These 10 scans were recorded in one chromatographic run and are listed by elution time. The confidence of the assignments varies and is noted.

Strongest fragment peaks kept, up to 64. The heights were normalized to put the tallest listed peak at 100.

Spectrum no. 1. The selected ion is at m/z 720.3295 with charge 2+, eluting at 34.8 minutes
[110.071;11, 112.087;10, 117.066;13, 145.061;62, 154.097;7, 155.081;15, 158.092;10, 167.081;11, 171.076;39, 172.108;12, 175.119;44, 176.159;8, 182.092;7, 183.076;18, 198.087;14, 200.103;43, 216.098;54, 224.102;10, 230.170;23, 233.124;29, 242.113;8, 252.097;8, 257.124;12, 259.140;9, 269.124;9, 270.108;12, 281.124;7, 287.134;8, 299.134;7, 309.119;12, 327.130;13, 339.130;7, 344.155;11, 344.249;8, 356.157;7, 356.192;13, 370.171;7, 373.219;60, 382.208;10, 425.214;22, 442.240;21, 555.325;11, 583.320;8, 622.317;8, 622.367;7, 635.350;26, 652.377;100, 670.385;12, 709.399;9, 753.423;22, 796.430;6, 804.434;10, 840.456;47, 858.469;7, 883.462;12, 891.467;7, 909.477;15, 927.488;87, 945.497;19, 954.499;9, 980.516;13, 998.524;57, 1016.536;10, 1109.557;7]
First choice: no confident match
Neutral mass: 1438.644 Da

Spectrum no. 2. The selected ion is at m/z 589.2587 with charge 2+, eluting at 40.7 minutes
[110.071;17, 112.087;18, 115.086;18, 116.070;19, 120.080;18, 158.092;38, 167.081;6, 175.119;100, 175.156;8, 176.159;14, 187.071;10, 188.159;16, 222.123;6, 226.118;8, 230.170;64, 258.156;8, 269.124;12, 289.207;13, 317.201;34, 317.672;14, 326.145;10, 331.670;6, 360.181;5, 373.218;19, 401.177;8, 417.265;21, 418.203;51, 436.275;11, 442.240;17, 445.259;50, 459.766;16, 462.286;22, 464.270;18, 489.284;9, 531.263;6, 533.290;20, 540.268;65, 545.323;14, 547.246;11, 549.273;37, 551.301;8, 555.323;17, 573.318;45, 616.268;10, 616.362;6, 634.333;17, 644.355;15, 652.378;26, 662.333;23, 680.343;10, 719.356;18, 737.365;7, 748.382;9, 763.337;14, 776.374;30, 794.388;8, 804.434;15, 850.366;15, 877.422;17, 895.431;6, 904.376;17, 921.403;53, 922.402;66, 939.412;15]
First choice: [TMT6plex]-SFS[Phospho]EGGER 98%
Neutral mass: 1176.503 Da
Fragment assignments:
[110.071;17 [?], 112.087;18 [immonium R-NH3], 115.086;18 [?], 116.070;19 [?], 120.080;18 [immonium F], 158.092;38 [y1-NH3], 167.081;6 [?], 175.119;100 [y1], 175.156;8 [?], 176.159;14 [?], 187.071;10 [?], 188.159;16 [?], 222.123;6 [?], 226.118;8 [?], 230.170;64 [cleaved tag], 258.156;8 [?], 269.124;12 [?], 289.207;13 [a1], 317.201;34 [b1], 317.672;14 [?], 326.145;10 [?], 331.670;6 [?], 360.181;5 [?], 373.218;19 [?], 401.177;8 [y4-NH3], 417.265;21 [?], 418.203;51 [y4], 436.275;11 [a2], 442.240;17 [?], 445.259;50 [?], 459.766;16 [?], 462.286;22 [?], 464.270;18 [b2], 489.284;9 [?], 531.263;6 [?], 533.290;20 [b3-H3PO4], 540.268;65 [precursor-H3PO4(2+)], 545.323;14 [?], 547.246;11 [y5], 549.273;37 [?], 551.301;8 [?], 555.323;17 [?], 573.318;45 [?], 616.268;10 [y6-H3PO4], 616.362;6 [?], 634.333;17 [?], 644.355;15 [?], 652.378;26 [?], 662.333;23 [b4-H3PO4], 680.343;10 [?], 719.356;18 [b5-H3PO4], 737.365;7 [?], 748.382;9 [?], 763.337;14 [y7-H3PO4], 776.374;30 [b6-H3PO4], 794.388;8 [?], 804.434;15 [?], 850.366;15 [?], 877.422;17 [?], 895.431;6 [?], 904.376;17 [?], 921.403;53 [?], 922.402;66 [?], 939.412;15 [?]]

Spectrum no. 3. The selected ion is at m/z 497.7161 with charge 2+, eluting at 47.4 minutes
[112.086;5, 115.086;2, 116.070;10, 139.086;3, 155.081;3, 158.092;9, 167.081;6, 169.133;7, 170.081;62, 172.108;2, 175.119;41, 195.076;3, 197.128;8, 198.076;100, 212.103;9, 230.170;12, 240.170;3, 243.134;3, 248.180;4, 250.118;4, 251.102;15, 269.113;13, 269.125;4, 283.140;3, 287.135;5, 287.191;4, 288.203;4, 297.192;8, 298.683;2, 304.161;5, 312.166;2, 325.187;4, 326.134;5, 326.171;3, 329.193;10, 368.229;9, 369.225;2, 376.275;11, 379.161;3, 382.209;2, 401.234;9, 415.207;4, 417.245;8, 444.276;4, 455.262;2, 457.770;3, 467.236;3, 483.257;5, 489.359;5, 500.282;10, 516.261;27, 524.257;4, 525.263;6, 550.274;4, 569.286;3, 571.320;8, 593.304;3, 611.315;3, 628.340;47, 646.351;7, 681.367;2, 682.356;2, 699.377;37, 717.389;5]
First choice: [Acetyl]-AADPT[Phospho]ELR 45%
Neutral mass: 993.418 Da
Fragment assignments:
[112.086;5 [immonium R-NH3], 115.086;2 [?], 116.070;10 [?], 139.086;3 [?], 155.081;3 [?], 158.092;9 [y1-NH3], 167.081;6 [b2-H2O], 169.133;7 [?], 170.081;62 [?], 172.108;2 [?], 175.119;41 [y1], 195.076;3 [?], 197.128;8 [?], 198.076;100 [?], 212.103;9 [?], 230.170;12 [?], 240.170;3 [?], 243.134;3 [?], 248.180;4 [?], 250.118;4 [?], 251.102;15 [?], 269.113;13 [?], 269.125;4 [?], 283.140;3 [?], 287.135;5 [?], 287.191;4 [?], 288.203;4 [y2], 297.192;8 [?], 298.683;2 [?], 304.161;5 [?], 312.166;2 [?], 325.187;4 [?], 326.134;5 [?], 326.171;3 [?], 329.193;10 [?], 368.229;9 [?], 369.225;2 [?], 376.275;11 [?], 379.161;3 [b4-H2O], 382.209;2 [?], 401.234;9 [?], 415.207;4 [?], 417.245;8 [y3], 444.276;4 [?], 455.262;2 [?], 457.770;3 [?], 467.236;3 [?], 483.257;5 [?], 489.359;5 [?], 500.282;10 [y4-H3PO4], 516.261;27 [?], 524.257;4 [?], 525.263;6 [?], 550.274;4 [?], 569.286;3 [?], 571.320;8 [?], 593.304;3 [?], 611.315;3 [?], 628.340;47 [?], 646.351;7 [?], 681.367;2 [?], 682.356;2 [?], 699.377;37 [?], 717.389;5 [?]]

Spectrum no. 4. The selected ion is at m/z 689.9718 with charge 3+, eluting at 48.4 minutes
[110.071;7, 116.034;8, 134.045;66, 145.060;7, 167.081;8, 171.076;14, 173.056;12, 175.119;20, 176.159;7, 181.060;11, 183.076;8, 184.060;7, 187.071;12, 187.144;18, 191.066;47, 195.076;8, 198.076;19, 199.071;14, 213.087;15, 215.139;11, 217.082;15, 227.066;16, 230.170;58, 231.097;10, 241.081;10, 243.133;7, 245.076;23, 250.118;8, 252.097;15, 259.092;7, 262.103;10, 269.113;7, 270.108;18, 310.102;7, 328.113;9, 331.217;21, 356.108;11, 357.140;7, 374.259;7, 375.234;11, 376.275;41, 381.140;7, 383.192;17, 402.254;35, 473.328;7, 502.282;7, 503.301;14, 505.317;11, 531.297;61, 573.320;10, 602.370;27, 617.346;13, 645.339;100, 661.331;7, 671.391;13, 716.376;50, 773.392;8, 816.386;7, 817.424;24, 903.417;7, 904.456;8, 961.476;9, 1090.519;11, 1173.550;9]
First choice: no confident match
Neutral mass: 2066.894 Da
A peptide near this m/z would explain some peaks: [TMT6plex]-TAENATSGETLEENEAGD [z=3] - 134.045 (y1) | 191.066 (y2) | 262.103 (y3) | 402.254 (b2) | 531.297 (b3) | 645.339 (b4) | 716.376 (b5) | 817.424 (b6) | 904.456 (b7) | 961.476 (b8) | 1090.519 (b9)

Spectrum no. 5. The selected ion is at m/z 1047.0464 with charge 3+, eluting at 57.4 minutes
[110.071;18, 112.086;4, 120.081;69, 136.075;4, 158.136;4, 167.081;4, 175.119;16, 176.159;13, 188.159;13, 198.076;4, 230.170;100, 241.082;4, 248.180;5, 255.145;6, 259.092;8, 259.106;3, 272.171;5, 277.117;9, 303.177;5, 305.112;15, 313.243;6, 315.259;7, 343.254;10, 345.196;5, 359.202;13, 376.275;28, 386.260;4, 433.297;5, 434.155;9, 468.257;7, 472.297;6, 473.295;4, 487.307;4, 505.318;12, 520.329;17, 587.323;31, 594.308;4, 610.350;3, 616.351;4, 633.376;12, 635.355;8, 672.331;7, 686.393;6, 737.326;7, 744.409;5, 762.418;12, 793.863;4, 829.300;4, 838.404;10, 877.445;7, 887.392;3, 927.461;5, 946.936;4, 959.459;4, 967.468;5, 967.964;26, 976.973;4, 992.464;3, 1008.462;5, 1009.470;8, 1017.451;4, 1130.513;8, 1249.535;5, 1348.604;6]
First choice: no confident match
Neutral mass: 3138.117 Da

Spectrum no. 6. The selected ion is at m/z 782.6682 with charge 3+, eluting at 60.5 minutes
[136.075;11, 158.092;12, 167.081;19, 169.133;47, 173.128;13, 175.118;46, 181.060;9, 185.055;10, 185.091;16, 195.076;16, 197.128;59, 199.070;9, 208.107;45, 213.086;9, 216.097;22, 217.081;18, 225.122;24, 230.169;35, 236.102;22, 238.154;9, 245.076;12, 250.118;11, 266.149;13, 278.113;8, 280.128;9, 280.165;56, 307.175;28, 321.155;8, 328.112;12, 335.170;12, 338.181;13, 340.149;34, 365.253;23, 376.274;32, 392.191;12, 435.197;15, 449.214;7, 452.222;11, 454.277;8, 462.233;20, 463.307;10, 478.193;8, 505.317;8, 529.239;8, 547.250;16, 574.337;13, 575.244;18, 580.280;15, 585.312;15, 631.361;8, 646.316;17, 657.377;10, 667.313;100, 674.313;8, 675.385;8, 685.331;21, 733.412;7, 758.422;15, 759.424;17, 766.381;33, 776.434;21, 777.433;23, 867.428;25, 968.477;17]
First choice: no confident match
Neutral mass: 2344.983 Da

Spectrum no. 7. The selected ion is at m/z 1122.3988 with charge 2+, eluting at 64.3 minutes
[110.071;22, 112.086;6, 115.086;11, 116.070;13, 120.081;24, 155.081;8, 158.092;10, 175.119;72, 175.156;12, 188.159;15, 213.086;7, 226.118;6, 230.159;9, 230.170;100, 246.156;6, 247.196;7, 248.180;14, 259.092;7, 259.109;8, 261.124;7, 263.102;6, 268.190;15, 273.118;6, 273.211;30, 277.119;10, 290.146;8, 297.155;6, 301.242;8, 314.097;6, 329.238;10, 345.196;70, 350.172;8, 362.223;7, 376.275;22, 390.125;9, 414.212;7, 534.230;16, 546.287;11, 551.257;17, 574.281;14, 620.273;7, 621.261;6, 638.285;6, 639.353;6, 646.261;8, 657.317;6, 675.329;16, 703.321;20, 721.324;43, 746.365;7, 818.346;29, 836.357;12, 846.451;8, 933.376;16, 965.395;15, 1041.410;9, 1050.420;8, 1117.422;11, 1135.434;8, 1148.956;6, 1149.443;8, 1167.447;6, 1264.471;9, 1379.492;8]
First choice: no reliable match
Neutral mass: 2242.783 Da

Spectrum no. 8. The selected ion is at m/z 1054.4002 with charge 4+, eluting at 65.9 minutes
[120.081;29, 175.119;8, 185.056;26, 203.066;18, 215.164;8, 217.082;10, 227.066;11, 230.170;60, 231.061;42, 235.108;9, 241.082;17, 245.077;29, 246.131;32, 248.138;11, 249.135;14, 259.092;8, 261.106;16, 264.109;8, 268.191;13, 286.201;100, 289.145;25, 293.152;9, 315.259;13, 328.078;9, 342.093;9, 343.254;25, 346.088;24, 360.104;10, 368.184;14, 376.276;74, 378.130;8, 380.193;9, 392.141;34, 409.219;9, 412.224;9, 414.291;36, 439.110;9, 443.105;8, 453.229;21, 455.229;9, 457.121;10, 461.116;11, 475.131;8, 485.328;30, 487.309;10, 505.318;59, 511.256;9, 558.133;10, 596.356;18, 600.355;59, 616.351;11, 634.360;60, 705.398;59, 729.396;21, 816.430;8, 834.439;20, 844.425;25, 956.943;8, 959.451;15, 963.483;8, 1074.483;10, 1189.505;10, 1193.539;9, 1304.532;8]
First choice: no peptide assigned
Neutral mass: 4213.572 Da

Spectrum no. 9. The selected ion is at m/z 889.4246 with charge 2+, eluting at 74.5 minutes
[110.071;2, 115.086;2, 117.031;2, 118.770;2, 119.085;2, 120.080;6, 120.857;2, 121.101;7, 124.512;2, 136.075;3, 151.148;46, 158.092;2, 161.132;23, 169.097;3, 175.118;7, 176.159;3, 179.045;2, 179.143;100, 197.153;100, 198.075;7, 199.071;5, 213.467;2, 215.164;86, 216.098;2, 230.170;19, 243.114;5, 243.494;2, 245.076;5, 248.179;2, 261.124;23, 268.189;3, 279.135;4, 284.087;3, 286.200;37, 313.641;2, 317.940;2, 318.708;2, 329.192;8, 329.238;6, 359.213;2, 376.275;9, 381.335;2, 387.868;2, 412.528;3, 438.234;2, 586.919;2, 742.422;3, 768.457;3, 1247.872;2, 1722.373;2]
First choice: no reliable match
Neutral mass: 1776.835 Da

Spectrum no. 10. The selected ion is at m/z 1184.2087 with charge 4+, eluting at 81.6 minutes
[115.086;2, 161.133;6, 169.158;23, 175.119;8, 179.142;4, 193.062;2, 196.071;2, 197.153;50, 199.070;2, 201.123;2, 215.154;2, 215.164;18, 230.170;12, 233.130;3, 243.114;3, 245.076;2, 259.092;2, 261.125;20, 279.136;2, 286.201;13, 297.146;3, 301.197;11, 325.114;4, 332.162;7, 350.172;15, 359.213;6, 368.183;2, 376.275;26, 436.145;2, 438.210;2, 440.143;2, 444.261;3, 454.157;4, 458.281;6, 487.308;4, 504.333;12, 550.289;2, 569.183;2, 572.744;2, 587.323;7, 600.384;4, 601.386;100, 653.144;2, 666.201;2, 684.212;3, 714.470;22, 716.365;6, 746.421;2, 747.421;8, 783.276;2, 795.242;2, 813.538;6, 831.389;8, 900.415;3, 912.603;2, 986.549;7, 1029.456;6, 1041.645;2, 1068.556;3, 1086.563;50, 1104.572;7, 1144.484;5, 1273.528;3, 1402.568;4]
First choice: no peptide assigned
Neutral mass: 4732.806 Da

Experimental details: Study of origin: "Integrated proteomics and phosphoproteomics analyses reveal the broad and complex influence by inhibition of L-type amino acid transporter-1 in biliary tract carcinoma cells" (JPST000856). The sample was prepared from Homo sapiens. Four biliary tract cancer cell lines were treated with the LAT1-specific inhibitor JPH203 to examine changes in protein expression and phosphorylation signalling. Treated and control samples of each cell line were labelled with tandem mass tags and analysed as whole proteome and as IMAC-enriched phosphoproteome, each labelled set split into several fractions. Sample conditions: strain: KKU-100; material: biliary tract cancer cells; extract: IMAC phosphopeptide enrichment. Digest: trypsin. Data acquired on Q Exactive.